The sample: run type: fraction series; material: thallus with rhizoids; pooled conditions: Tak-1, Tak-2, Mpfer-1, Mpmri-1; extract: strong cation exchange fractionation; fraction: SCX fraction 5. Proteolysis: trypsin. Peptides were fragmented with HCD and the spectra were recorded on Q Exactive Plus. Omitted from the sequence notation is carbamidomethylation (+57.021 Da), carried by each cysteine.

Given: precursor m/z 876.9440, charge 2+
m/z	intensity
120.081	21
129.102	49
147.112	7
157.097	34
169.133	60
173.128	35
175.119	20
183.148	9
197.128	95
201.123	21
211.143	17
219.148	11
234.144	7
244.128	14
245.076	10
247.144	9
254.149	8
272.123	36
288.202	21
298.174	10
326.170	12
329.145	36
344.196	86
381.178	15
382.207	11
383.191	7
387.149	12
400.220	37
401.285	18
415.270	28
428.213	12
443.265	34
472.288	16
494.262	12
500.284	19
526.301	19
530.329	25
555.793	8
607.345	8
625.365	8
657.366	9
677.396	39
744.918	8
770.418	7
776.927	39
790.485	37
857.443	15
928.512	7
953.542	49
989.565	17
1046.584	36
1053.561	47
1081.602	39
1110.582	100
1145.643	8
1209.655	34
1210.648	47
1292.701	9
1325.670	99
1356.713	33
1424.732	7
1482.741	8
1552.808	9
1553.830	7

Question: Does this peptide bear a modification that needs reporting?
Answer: No, none.

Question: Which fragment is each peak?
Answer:
175.119	y1
288.202	y2
401.285	y3
530.329	y4
677.396	y5
790.485	y6
953.542	y7
1081.602	y8
1210.648	y9
1325.670	y10
1424.732	y11
157.097	b2
272.123	b3
329.145	b4
428.213	b5
129.102	a2
244.128	a3
400.220	a5
387.149	int. DGVD
120.081	F immonium

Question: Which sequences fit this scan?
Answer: {"GVDGVDEQYLFEILR": "99%"}
Probably mixed in: TVPVFVGPVSYLIM[Oxidation]SK [z=2] - y1 147.112, b2 201.123, y2 234.144, b3 298.174, y3 381.178, y4 494.262, y5 607.345, y7 857.443, y9 1053.561, y10 1110.582, y11 1209.655, y12 1356.713